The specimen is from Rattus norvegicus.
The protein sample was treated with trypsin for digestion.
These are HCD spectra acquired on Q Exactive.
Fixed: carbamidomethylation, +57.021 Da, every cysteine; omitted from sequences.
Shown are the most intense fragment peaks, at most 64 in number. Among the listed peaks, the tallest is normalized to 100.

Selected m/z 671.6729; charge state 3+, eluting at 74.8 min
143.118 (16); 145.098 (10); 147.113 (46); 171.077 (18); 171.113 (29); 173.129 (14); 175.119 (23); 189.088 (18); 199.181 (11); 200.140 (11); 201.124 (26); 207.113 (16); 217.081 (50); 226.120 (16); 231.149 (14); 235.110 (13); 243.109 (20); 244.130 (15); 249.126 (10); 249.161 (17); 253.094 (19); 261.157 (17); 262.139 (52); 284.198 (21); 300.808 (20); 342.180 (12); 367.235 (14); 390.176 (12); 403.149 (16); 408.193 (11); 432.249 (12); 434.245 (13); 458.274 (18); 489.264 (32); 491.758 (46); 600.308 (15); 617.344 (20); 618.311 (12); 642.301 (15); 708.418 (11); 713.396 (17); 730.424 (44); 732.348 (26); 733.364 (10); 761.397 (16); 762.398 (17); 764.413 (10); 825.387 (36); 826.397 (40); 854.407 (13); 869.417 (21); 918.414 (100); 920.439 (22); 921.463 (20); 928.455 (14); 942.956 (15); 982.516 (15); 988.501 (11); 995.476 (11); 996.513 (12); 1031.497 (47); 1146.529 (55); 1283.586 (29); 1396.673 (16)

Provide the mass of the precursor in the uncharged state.
Applying (m/z − 1.00728) × 3 yields 2011.997 Da.

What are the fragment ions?
147.113 (y1+ +K) | 262.139 (y2+ +D) | 432.249 (y4+ +GI) | 489.264 (y5+ +G) | 618.311 (y6+ +E) | 732.348 (y7+ +N) | 918.414 (y9+ +GE) | 1031.497 (y10+ +I) | 1146.529 (y11+ +D) | 1283.586 (y12+ +H) | 642.301 (y12++) | 1396.673 (y13+ +L) | 869.417 (y16++ +NQV) | 942.956 (y17++ +F) | 617.344 (b5+) | 730.424 (b6+ +L) | 434.245 (b7++ +H) | 982.516 (b8+ +D) | 491.758 (b8++) | 244.130 (y2-H2O+) | 600.308 (b5-NH3+) | 713.396 (b6-NH3+) | 143.118 (int. IG-CO) | 171.113 (int. IG) | 243.109 (int. NQ) | 253.094 (int. HD) | 342.180 (int. NQV) | 390.176 (int. FNQ)

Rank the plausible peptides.
  KFNQVLHDIGENEGGIDK (confidence 99%)
Probably mixed in: TDEGLGFNVM[Oxidation]GGK, 2+, precursor 670.81. Ions: 217.081 (b2+) | 261.157 (y3+) | 403.149 (b4+) | 408.193 (y4+) | 825.387 (y8+)